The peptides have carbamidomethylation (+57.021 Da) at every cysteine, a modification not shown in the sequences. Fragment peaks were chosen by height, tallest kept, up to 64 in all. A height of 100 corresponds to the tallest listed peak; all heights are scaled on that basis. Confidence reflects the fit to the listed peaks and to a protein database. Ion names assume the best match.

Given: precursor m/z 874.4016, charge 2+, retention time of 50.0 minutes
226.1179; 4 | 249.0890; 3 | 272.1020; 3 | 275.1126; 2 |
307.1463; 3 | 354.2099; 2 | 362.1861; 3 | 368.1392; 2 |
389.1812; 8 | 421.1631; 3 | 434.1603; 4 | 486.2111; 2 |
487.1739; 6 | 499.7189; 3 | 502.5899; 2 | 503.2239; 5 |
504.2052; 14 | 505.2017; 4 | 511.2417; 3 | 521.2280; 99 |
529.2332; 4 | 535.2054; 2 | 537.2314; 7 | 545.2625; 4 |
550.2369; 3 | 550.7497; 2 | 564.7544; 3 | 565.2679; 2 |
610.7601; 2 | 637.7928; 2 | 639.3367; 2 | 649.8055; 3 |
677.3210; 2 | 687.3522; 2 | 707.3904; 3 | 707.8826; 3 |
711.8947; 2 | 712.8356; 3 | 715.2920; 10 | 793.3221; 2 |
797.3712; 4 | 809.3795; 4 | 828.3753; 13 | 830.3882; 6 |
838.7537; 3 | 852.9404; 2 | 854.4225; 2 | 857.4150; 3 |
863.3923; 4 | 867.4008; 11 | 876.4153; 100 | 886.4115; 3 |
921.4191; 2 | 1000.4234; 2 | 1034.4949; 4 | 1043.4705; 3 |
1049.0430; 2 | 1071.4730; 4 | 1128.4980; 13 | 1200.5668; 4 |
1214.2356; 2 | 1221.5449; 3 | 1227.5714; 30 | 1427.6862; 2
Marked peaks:
521.23	y4
677.32	y6
863.39	y7
529.23	b4
715.29	b6
828.38	b7
1071.47	b9
1128.50	b10
564.75	b10++
1227.57	b11
504.21	y4-NH3
867.40	b8-H2O
Proposed peptide: HEYVGEIGWGVPQYN, 99%
Chemical formula: C81H110N20O24 | Monoisotopic mass: 1746.8002 Da | Intensity explained: 44% | Bond coverage: 7 of 14 | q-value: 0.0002 | Specificity: one end was not made by the enzyme

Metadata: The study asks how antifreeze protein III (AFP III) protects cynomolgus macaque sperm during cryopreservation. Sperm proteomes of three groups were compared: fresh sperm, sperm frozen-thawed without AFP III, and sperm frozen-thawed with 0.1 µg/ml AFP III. The proteins had been digested by trypsin. Analysis was carried out on timsTOF Pro.